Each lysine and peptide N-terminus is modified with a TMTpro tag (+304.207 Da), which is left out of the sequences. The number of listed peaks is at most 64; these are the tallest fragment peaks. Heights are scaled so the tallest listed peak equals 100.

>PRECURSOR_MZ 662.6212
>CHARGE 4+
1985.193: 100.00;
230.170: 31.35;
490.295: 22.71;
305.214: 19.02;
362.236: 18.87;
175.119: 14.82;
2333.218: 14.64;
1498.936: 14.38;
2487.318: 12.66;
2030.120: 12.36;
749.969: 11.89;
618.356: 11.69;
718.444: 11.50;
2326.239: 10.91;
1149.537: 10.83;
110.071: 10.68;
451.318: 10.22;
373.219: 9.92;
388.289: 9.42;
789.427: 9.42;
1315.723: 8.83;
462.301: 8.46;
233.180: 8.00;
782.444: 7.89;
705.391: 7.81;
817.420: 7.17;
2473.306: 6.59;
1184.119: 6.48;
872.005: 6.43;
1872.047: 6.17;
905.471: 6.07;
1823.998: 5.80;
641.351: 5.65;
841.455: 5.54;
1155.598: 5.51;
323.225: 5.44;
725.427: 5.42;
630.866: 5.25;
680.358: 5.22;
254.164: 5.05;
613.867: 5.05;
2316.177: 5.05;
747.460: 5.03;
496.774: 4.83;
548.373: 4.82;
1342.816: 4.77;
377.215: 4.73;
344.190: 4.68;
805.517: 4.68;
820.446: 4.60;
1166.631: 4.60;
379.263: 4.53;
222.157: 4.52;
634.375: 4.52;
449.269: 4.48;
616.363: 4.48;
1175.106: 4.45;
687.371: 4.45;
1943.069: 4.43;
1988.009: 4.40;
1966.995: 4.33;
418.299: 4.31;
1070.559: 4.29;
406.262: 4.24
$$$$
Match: GQQSAEEDNFKKPTR
Probability: 99%
Mods: only the fixed ones; Precursor error: +0.4 ppm; Intensity explained: 32%; Bond coverage: 11 of 14; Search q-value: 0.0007; Organism: Mus musculus; Residues the ladder does not order: E7-D8, F10-K11, P13-T14
Assigned peaks: 490.295 [b2], 305.214 [intact tag], 362.236 [b1], 175.119 [y1], 1498.936 [y7], 2030.120 [y12], 749.969 [y7^2+], 618.356 [b3], 1149.537 [b8], 373.219 [y3], 462.301 [y6^3+], 705.391 [b4], 872.005 [y9^2+], 1872.047 [y10], 905.471 [b6], 805.517 [y4], 687.371 [b4-18], 1943.069 [y11]

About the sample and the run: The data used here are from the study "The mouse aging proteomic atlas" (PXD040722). Organism of origin: Mus musculus. Digestion of the proteins employed trypsin. Instrument for these spectra: Orbitrap Fusion Lumos.